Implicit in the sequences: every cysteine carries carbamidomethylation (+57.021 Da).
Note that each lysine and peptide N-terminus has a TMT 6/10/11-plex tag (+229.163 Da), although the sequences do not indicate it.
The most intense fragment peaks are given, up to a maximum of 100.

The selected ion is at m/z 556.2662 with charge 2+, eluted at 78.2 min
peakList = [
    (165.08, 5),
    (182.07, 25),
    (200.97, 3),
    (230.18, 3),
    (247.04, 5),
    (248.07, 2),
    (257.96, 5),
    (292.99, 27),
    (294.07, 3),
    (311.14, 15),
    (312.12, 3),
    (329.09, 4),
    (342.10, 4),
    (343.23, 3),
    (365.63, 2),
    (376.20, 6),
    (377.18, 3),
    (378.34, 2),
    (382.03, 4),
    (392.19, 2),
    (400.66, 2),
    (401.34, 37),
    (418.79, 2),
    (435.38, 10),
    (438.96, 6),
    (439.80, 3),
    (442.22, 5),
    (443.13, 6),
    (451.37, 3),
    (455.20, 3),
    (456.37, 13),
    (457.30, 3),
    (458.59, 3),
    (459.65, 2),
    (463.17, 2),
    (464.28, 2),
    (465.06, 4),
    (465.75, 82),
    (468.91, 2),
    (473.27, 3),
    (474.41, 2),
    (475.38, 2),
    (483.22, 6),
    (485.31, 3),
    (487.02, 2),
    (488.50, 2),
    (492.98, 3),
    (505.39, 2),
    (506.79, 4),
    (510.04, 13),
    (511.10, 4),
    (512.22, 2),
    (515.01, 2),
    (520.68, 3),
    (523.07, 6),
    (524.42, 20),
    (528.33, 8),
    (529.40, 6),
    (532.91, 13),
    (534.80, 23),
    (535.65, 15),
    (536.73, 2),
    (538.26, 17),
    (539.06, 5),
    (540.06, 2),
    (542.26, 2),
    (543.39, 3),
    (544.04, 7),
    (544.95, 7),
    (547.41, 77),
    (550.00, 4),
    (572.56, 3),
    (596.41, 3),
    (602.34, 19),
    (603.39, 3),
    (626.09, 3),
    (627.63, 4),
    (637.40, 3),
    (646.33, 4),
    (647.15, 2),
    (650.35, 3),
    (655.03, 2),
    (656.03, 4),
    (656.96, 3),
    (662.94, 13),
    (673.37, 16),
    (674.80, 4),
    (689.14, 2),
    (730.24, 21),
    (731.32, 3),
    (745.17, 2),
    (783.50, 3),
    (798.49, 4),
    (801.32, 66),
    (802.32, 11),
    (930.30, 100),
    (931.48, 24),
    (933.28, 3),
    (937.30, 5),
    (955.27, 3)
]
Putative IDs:
- WGEAGAEY | 0.98
PTMs: only the fixed ones
Chemical formula: C48[13C]4H71N10[15N]O16
Share of listed intensity explained: 47%
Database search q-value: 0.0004
Precursor neutral mass: 1110.518 Da
Specificity: one end was not made by the enzyme
Residues the ladder does not order: W1-G2
Peak identities: y1 182.07; y2-H2O 292.99; y2 311.14; y3 382.03; b2-H2O 455.20; b2 473.27; y5 510.04; y5 13C 511.10; precursor-H2O(2+) 547.41; b3 602.34; b3 13C 603.39; b4 673.37; b5 730.24; b5 13C 731.32; b6 801.32; b6 13C 802.32; b7 930.30; b7 13C 931.48

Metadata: The origin of the sample is Mus musculus. The protein sample was treated with trypsin for digestion. Fragment spectra were generated by CID and measured on Orbitrap Fusion Lumos. Fragment m/z values are accurate only to about 0.5.